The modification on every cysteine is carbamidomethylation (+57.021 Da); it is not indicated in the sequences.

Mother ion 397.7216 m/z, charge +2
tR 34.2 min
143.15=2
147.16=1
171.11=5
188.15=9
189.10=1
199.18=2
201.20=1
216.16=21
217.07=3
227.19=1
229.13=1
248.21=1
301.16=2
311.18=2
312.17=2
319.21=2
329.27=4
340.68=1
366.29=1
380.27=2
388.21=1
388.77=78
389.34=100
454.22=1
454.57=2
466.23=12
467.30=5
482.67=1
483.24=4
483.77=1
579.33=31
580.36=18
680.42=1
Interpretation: NTIFATK (confident)
Mods: none | Theoretical neutral mass: 793.4334 Da | Precursor error: -6.0 ppm | Intensity explained: 51% | Cleavages seen: 3 of 6 | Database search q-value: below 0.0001 | Protein: Uncharacterized protein (AB1Y20_008912, A0AB34K312) | Location: 102-108 | Order taken from the database: N1-T2, A5-K7
Matched peaks: 388.77 p-H2O(2+) | 579.33 y(5) | 216.16 b(2) | 466.23 y(4) | 188.15 a(2) | 467.30 y(4) M+1 | 329.27 b(3) | 319.21 y(3)

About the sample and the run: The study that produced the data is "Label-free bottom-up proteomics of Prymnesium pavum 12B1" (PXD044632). The sample analysed here came from Prymnesium parvum. Sample details: strain: 12B1; material: lyophilized cell pellet; extract: tryptic peptides (urea/SDS lysate). Proteins were cut into peptides with trypsin. Tandem mass spectra were obtained on Orbitrap Fusion by means of CID fragmentation. Fragment masses are of low resolution, good to about 0.5 m/z.